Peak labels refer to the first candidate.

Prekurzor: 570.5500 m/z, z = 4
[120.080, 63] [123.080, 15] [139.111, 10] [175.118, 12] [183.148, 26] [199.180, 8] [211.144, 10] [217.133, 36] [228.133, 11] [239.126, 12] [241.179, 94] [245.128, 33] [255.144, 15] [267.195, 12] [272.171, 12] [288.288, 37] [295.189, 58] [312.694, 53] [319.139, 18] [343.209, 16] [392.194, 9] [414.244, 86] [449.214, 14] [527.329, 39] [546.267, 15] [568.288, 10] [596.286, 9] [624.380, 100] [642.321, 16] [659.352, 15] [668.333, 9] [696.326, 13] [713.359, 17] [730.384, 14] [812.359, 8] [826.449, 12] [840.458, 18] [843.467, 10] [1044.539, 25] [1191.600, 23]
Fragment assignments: {"y1 +R": 175.118, "y2 +P": 272.171, "y3 +A": 343.209, "y4 +A": 414.244, "y5 +L": 527.329, "y6 +P": 624.380, "y6^2": 312.694, "y8 +SE": 840.458, "y10 +GF": 1044.539, "y11 +F": 1191.600, "b3 +NGF": 319.139, "b5 +LN": 546.267, "b6 +L": 659.352, "b7 +A": 730.384, "b8 +L": 843.467, "y2-17": 255.144, "b6-17": 642.321, "b7-17": 713.359, "b8-17": 826.449, "LP-28 internal": 183.148, "LP internal": 211.144, "PF-28 internal": 217.133, "LN internal": 228.133, "PF internal": 245.128, "PFF internal": 392.194, "PFFG internal": 449.214, "PFFGF internal": 596.286, "imm F": 120.080}
Candidate peptides:
- NGFLNLALPFFGFSEPLAAPR with an M+1 precursor (very likely)
Calculated monoisotopic mass: 2277.1946 Da
From protein: Ubiquitin-like modifier-activating enzyme 1 (UBA1, P22314)
Residues: 924-944
Protein's organism: Homo sapiens
Precursor neutral mass: 2278.171 Da (M+1 peak)
Residues whose order the peaks leave open: N1-F3, L4-N5, P9-F10, G12-F13, S14-E15

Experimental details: The sample comes from Homo sapiens. Conditions of this sample: run type: fraction series; strain: HEK293; material: cells; dose: 1 mg peptide; fraction: 03. Protease for the digest: trypsin. The method of fragmentation was HCD.